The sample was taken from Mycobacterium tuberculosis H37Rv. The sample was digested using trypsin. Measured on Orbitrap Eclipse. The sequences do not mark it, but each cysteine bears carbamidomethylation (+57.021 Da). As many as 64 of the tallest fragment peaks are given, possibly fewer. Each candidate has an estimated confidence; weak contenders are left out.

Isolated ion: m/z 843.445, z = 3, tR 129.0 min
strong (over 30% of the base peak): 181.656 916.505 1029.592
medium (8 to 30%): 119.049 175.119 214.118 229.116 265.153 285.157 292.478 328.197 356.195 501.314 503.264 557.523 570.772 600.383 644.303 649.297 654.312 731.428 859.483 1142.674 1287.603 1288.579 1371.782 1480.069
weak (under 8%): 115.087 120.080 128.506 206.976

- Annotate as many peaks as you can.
  y1+ at 175.12, y4+ at 501.31, y5+ at 600.38, y6+ at 731.43, y7+ at 859.48, y8+ at 916.51, y9+ at 1029.59, y10+ at 1142.67, b3+ at 214.12, b4+ at 285.16, b5+ at 356.20, b6+ at 503.26, b14+ at 1287.60, a2+ at 115.09, a5+ at 328.20, imm F at 120.08

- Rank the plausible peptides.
  AAAAAFGDDPATVEVLIGQMVNLVR, high, 99%

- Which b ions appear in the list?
  b3, b4, b5, b6 and b14.

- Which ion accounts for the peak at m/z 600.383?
  m/z 600.383 is y5+: the last 5 residues (VNLVR), charge 1+.

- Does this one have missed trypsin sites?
  No.

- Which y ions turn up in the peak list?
  y1, y4, y5, y6, y7, y8, y9 and y10.